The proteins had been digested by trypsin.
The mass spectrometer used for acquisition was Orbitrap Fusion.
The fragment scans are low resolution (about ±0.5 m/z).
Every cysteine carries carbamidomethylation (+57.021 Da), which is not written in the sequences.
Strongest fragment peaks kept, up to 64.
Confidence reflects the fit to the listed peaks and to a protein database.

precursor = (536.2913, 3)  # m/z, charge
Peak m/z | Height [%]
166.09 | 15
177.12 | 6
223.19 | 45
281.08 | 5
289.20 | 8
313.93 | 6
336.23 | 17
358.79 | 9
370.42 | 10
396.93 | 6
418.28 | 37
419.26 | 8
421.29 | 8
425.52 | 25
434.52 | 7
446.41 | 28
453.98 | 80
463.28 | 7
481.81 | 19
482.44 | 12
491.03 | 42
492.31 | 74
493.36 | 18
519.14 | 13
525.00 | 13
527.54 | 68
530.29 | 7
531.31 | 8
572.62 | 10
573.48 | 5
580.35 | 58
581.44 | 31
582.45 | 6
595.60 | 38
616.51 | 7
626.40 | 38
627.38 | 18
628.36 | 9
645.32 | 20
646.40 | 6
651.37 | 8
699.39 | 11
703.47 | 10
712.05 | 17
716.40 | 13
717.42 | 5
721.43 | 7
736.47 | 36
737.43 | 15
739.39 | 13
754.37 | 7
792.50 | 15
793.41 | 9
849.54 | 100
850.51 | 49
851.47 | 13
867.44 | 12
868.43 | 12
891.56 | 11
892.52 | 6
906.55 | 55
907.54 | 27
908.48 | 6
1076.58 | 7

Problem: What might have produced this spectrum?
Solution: IAFLFEAVANIENR (confidence 99%)

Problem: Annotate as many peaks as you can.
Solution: 289.20 is y2 | 358.79 is y6²⁺ | 396.93 is b7²⁺ | 418.28 is y3 | 419.26 is y3 isotope | 446.41 is b8²⁺ | 481.81 is b9²⁺ | 531.31 is y4 | 595.60 is b11²⁺ | 645.32 is y5 | 646.40 is y5 isotope | 699.39 is y6-NH3 | 712.05 is y12²⁺ | 716.40 is y6 | 717.42 is y6 isotope | 721.43 is b6 | 792.50 is b7 | 793.41 is b7 isotope | 891.56 is b8 | 892.52 is b8 isotope | 1076.58 is b10

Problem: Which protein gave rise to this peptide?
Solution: Rubrerythrin family protein (B2M23_07400, A0AAC9QTN9), residues 105 to 118; number of other genes with the same peptide: 1.

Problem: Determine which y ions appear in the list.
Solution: y2, y3, y4, y5, y6 and y12.

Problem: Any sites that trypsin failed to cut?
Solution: Zero missed sites.